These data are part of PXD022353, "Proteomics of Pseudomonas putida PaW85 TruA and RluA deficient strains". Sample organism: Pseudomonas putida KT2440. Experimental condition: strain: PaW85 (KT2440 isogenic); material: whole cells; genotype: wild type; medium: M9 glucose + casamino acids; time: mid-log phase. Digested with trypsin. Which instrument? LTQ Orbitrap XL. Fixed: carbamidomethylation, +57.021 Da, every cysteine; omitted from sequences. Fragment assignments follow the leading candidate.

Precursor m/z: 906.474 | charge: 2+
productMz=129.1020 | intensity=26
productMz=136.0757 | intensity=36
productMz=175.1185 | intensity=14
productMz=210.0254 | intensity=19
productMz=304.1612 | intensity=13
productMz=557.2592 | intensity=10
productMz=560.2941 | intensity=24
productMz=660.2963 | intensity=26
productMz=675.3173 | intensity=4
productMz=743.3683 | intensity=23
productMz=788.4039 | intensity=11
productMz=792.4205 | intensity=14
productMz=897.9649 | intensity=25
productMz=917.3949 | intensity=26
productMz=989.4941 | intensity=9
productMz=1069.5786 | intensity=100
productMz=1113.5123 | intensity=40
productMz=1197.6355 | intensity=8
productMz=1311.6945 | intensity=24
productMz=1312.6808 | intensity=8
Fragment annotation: 175.1185: y1, 560.2941: y4, 675.3173: y5, 788.4039: y6, 1069.5786: y9, 1197.6355: y10, 792.4205: y14++, 743.3683: b7, 897.9649: parent-NH3++
Best candidate: LDSGKNQPAILDAQWR (prob. 99%)
PTMs: none; Theoretical neutral mass: 1810.9326 Da; Intensity explained: 49%; Bonds covered: 7 of 15; Protein match: ABC-type transport auxiliary lipoprotein component domain-containing protein (PP_4911, Q88DB6); Taxon: Pseudomonas putida; Neutral mass: 1810.933 Da